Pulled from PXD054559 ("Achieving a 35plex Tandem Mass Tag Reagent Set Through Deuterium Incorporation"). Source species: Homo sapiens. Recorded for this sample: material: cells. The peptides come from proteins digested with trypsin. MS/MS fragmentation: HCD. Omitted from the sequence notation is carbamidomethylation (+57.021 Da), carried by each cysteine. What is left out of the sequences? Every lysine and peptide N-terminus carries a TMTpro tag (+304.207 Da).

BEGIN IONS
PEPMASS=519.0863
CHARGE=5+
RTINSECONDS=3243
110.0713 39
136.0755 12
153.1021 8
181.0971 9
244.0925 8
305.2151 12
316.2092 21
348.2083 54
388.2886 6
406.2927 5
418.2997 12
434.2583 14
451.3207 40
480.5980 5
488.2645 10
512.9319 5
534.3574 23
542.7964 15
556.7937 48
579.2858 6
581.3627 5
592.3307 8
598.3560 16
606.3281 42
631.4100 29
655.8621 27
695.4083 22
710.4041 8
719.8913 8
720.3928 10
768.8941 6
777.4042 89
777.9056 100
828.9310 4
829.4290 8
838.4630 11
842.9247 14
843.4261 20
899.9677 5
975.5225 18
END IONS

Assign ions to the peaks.
110.0713: imm H
136.0755: imm Y
244.0925: internal QD
305.2151: whole tag
316.2092: y3-CH4SO++
348.2083: y3++
418.2997: b1
451.3207: y1
488.2645: b5++
534.3574: y2-CH4SO
556.7937: b6++
581.3627: b2
598.3560: y2
606.3281: b7++
631.4100: y3-CH4SO
655.8621: b8++
695.4083: y3
710.4041: b3
719.8913: b9++
720.3928: b9++ 13C
768.8941: b10-NH3++
777.4042: b10++
777.9056: b10++ 13C
838.4630: b4
842.9247: b11++
843.4261: b11++ 13C
975.5225: b5

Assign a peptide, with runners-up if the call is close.
LYEQHHVVQDMLVPM[Oxidation]K
Conf.: near certain, 99%
Next best: -

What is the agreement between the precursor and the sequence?
The calculated m/z comes out at 519.0852, for an error of +2.1 ppm.

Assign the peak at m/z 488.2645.
Identity of m/z 488.2645: b5++ - the first 5 residues (LYEQH), charge 2+.